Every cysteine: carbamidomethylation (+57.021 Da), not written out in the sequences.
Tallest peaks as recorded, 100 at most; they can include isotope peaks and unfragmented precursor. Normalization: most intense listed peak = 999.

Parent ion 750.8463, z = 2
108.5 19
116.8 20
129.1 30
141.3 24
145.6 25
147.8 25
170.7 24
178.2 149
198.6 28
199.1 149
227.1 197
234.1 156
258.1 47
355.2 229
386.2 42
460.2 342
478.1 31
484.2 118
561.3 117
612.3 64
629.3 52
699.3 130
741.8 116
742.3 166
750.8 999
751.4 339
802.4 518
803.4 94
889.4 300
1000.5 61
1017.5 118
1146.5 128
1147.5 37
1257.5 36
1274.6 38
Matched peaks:
889.4 → y7
1017.5 → y8
1146.5 → y9
1274.6 → y10
227.1 → b2
355.2 → b3
484.2 → b4
612.3 → b5
1000.5 → y8-NH3
1257.5 → y10-NH3
199.1 → a2
741.8 → parent-H2O^2
1147.5 → y9 isotope
Assignment: PEKEQPTEEEER, 0.90
Modifications: none | Monoisotopic mass: 1499.6740 Da | Precursor neutral mass: 1499.678 Da | Order taken from the database: P1-E2, P6-R12

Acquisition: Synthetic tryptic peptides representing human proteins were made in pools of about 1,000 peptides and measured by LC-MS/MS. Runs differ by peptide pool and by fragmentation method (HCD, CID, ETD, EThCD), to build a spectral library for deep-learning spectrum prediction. Recorded for this sample: run type: standard; material: synthetic tryptic peptide pool. Instrument: Orbitrap Fusion ETD (fragmentation by HCD). Low-resolution MS/MS; allow 0.5 m/z on fragment masses. No biological sample was used; the peptides were synthesised.